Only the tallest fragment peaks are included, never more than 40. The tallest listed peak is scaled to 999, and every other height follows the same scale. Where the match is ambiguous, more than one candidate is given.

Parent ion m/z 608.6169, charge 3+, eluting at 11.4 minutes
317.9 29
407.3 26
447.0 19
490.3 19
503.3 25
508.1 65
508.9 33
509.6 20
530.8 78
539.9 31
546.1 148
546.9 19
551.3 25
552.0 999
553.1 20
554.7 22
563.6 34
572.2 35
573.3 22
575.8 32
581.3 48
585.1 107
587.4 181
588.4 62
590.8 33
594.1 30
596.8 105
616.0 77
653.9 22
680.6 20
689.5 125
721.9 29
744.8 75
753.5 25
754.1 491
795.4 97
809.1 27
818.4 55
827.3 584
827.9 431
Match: AVM(diox)EMSQTTHSVVM(ox)PK (very weak, 25%) / AVMEM(diox)SQTTHSVVM(ox)PK (very weak, 10%)
The fragments leave the site open.
Measured neutral mass: 1822.829 Da
Assigned peaks for the leading candidate: 490.3 y4+ | 546.1 y14-H2O+++ | 552.0 y14+++ | 585.1 y15+++ | 594.1 b5+ | 616.0 y11++ | 795.4 y7-H2O+ | 827.3 y14++

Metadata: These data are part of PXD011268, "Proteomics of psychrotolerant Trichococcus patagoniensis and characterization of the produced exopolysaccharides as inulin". Source organism: Trichococcus patagoniensis. Conditions of this sample: strain: DSM 18806T; material: cells; treatment: growth at 30 °C; extract: French press lysate, in-gel tryptic digest; fraction: gel slice b. Protease for the digest: trypsin. Data were collected with CID fragmentation on LTQ Orbitrap. Fragment m/z values are accurate only to about 0.5.